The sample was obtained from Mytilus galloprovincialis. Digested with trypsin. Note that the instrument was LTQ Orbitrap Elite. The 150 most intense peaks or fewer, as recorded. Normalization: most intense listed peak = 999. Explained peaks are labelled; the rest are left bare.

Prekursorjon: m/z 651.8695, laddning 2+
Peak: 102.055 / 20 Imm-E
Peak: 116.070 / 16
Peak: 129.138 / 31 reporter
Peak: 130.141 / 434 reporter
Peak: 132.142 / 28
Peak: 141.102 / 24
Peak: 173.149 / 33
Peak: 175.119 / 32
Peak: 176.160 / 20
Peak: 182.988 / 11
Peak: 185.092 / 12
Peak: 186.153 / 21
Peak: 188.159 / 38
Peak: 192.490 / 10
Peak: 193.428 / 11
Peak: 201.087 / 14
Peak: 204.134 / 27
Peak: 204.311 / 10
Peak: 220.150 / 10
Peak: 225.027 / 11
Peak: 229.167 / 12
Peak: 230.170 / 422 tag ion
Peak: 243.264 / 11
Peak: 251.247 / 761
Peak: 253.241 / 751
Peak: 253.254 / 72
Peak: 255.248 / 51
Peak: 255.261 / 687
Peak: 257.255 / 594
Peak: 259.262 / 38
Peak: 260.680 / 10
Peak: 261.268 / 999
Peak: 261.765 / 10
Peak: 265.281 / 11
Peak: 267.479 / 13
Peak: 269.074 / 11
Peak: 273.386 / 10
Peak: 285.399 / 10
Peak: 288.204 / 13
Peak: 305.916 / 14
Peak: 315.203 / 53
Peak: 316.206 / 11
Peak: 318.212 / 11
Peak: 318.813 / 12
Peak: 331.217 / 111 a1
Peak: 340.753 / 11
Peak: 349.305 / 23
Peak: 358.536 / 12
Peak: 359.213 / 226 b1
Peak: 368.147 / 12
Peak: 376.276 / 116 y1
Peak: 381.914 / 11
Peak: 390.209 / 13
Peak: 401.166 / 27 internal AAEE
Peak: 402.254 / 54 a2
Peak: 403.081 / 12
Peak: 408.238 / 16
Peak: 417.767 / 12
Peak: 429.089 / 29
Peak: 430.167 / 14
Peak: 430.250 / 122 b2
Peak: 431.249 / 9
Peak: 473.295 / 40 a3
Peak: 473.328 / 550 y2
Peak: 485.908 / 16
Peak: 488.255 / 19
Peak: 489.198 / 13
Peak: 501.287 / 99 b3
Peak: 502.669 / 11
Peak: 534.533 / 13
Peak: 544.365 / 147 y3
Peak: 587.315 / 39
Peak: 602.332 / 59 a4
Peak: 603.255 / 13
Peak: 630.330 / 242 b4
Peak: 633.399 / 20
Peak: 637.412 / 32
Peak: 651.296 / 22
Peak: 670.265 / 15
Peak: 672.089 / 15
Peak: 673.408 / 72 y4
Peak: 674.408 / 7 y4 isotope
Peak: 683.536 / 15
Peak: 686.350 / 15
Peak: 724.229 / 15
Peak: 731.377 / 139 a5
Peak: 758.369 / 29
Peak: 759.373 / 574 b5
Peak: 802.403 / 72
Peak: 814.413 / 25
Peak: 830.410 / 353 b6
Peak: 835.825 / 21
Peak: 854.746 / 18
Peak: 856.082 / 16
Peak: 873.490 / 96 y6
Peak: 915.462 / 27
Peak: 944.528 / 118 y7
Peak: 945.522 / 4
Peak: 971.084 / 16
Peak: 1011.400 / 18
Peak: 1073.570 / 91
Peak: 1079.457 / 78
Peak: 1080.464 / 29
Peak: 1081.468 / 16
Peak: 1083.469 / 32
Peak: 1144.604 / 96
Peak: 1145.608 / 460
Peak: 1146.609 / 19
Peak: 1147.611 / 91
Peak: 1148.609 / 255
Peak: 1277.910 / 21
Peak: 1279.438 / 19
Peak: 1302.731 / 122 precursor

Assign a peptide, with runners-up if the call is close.
[TMT6plex]-EAAEEAPK[TMT6plex]
Confidence: very high
Other possibilities: none found

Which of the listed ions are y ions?
y1, y2, y3, y4, y6 and y7.

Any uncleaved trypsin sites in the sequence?
It has none.